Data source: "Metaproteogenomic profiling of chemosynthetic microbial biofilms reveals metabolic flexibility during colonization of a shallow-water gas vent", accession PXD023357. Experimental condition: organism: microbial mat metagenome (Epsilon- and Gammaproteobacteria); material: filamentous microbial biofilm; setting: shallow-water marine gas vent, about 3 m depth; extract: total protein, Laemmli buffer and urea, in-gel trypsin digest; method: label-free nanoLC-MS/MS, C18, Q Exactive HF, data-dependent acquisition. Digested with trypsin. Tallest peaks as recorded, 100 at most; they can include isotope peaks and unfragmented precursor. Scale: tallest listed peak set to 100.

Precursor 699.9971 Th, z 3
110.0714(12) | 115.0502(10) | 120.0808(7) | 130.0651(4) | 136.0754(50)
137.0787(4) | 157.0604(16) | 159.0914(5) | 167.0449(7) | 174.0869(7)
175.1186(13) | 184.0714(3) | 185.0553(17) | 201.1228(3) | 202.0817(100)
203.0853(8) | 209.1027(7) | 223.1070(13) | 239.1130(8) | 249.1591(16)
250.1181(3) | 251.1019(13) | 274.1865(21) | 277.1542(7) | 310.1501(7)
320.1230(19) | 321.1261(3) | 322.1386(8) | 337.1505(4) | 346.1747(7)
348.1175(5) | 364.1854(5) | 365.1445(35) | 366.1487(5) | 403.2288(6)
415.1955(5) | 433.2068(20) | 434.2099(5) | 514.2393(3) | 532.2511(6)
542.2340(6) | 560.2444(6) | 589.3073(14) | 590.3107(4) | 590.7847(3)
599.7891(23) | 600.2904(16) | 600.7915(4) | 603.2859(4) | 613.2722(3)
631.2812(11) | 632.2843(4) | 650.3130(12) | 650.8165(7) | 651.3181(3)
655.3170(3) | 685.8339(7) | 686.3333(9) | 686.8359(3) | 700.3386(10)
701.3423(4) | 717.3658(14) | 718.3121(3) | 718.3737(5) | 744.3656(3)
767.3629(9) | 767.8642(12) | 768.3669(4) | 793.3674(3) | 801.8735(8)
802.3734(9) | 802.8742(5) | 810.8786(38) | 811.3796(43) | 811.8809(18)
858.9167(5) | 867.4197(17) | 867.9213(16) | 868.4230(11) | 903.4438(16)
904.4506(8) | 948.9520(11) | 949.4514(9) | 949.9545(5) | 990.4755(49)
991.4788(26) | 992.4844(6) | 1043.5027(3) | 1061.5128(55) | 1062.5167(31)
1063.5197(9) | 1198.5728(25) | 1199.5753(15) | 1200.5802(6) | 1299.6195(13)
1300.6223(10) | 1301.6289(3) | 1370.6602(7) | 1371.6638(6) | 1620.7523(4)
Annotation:
175.1186 y1
274.1865 y2
403.2288 y3
589.3073 y4
717.3658 y5
903.4438 y6
990.4755 y7
1061.5128 y8
1198.5728 y9
599.7891 y9++
1299.6195 y10
650.3130 y10++
1370.6602 y11
685.8339 y11++
767.3629 y12++
1620.7523 y13
810.8786 y13++
867.4197 y14++
948.9520 y15++
202.0817 b2
365.1445 b3
1043.5027 y8-H2O
590.7847 y9-H2O++
801.8735 y13-H2O++
184.0714 b2-H2O
185.0553 b2-NH3
348.1175 b3-NH3
174.0869 a2
337.1505 a3
201.1228 int IS
209.1027 int HA
223.1070 int SY-CO
239.1130 int TH
249.1591 int YI-CO
251.1019 int SY
277.1542 int YI
310.1501 int ATH
322.1386 int SYA
346.1747 int YIS-H2O
364.1854 int YIS
415.1955 int WEV
110.0714 imm(H)
136.0754 imm(Y)
159.0914 imm(W)
137.0787 imm(Y) iso1
203.0853 b2 iso1
366.1487 b3 iso1
590.3107 y4 iso1
600.2904 y9++ iso1
600.7915 y9++ iso2
650.8165 y10++ iso1
651.3181 y10++ iso2
686.3333 y11++ iso1
686.8359 y11++ iso2
718.3737 y5 iso1
767.8642 y12++ iso1
768.3669 y12++ iso2
802.3734 y13-H2O++ iso1
802.8742 y13-H2O++ iso2
811.3796 y13++ iso1
811.8809 y13++ iso2
867.9213 y14++ iso1
868.4230 y14++ iso2
904.4506 y6 iso1
949.4514 y15++ iso1
949.9545 y15++ iso2
991.4788 y7 iso1
992.4844 y7 iso2
1062.5167 y8 iso1
1063.5197 y8 iso2
1199.5753 y9 iso1
1200.5802 y9 iso2
1300.6223 y10 iso1
1301.6289 y10 iso2
1371.6638 y11 iso1
Sequences that fit:
1. SNYISYATHASWQWEVR (near certain)
Elemental formula: C96H132N26O28; Error: -0.5 ppm; Backbone bonds with an ion: 15 of 16